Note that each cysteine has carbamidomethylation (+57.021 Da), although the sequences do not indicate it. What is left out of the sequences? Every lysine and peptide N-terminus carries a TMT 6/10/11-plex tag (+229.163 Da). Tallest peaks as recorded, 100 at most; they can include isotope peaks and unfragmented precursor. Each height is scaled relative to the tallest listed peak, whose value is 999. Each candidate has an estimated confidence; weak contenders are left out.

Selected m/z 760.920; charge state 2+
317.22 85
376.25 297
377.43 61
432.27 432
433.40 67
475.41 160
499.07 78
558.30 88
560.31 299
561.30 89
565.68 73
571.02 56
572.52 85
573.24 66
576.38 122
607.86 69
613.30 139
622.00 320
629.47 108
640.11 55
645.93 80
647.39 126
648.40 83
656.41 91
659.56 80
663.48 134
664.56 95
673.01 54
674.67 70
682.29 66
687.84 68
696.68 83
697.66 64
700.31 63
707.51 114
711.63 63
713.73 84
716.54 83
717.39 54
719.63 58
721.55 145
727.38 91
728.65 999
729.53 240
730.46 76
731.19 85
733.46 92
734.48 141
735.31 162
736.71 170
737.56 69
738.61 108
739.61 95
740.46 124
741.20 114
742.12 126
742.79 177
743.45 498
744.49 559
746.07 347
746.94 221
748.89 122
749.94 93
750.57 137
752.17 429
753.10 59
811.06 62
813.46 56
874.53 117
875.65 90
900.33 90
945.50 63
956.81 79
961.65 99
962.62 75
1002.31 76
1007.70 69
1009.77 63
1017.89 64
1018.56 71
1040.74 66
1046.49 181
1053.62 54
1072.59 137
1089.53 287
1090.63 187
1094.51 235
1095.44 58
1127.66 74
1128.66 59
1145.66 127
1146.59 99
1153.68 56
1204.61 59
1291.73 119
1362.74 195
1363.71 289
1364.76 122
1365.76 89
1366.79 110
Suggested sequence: SDQSNPSTVK - 99%
Formula: C58[13C]8H111N15[15N]2O23; Monoisotopic mass: 1519.8248 Da; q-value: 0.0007; From protein: Caspase recruitment domain-containing protein 6 (CARD6, Q9BX69); Position in protein: 944-953; Species: Homo sapiens
Explained peaks:
376.25 y1+
475.41 y2+
576.38 y3+
663.48 y4+
874.53 y6+
961.65 y7+
1089.53 y8+
1204.61 y9+
317.22 b1+
432.27 b2+
560.31 b3+
647.39 b4+
945.50 b7+
1046.49 b8+
1145.66 b9+
1072.59 y8-NH3+
1127.66 b9-H2O+
1018.56 a8+
743.45 b5-H2O+ or y5-NH3+
752.17 precursor-H2O++
377.43 y1+ M+1
433.40 b2+ M+1
561.30 b3+ M+1
962.62 y7+ M+1
1090.63 y8+ M+1
1146.59 b9+ M+1

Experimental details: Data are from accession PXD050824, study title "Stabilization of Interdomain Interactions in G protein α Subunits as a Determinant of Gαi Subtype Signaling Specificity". The sample was taken from Homo sapiens. Cleavage enzyme: trypsin. Tandem mass spectra were obtained on Orbitrap Fusion by means of CID fragmentation. Low-resolution MS/MS; allow 0.5 m/z on fragment masses.